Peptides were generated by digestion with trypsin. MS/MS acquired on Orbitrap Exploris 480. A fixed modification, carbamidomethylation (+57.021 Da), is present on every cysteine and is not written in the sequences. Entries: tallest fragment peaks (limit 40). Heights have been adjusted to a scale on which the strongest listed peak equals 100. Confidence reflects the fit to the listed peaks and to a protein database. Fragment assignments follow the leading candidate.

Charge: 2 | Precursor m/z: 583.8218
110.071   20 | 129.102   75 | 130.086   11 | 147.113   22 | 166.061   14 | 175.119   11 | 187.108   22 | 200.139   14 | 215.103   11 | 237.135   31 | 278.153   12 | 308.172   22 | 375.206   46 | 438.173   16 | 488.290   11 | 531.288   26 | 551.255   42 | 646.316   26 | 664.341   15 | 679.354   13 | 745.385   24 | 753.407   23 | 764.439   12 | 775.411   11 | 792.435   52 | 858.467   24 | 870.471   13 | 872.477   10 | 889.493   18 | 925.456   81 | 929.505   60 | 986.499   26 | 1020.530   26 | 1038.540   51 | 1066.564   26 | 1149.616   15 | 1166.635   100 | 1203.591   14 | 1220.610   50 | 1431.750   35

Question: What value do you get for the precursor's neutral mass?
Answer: Applying (m/z − 1.00728) × 2 yields 1165.629 Da.

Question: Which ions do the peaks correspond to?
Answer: imm(H) 110.071; y1-H2O 129.102; y1-NH3 130.086; y1 147.113; y2 278.153; y3 375.206; internal-GDHQ 438.173; y4 488.290; b6 679.354; y6 753.407; a7 764.439; b7-NH3 775.411; b7 792.435; b8 889.493; y8 925.456; b9 1020.530; y9 1038.540; prec 1166.635

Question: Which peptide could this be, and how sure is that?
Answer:
1) KIGDHQLPMK (99%)

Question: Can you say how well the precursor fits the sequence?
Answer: The calculated m/z is 583.8212, so the error is +1.1 ppm.

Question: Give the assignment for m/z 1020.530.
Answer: It is b9 at m/z 1020.530: the first 9 residues (KIGDHQLPM), charge 1+.